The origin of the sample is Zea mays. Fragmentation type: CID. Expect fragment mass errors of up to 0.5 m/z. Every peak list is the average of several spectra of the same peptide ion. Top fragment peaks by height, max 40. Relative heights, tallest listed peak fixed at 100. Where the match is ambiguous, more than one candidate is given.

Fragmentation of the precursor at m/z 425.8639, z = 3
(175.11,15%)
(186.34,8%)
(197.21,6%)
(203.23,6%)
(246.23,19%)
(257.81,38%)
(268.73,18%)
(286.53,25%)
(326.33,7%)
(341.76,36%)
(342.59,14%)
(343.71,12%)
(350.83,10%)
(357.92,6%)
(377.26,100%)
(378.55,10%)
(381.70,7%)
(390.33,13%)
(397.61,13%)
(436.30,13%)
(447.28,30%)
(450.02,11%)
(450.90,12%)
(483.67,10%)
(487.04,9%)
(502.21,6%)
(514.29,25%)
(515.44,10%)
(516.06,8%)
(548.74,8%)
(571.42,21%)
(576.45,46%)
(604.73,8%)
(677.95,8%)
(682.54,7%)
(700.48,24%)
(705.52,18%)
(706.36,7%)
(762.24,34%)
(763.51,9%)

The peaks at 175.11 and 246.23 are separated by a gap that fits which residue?
Delta = 71.12; match: alanine (A) (residue mass 71.04).

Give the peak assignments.
175.11 → y1
246.23 → y2
257.81 → y4^2
286.53 → y5^2
341.76 → y6-H2O^2
350.83 → y6^2
377.26 → y3
381.70 → b5^2
390.33 → b1
447.28 → b2
514.29 → y4
515.44 → y4 isotope
516.06 → b7^2
571.42 → y5
576.45 → b3
700.48 → y6
705.52 → b4
706.36 → b4 isotope
762.24 → b5

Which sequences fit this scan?
[+229.1629]-C[+57.0215]GEEGHMAR [99%]

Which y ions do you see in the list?
y1, y2, y3, y4, y5 and y6.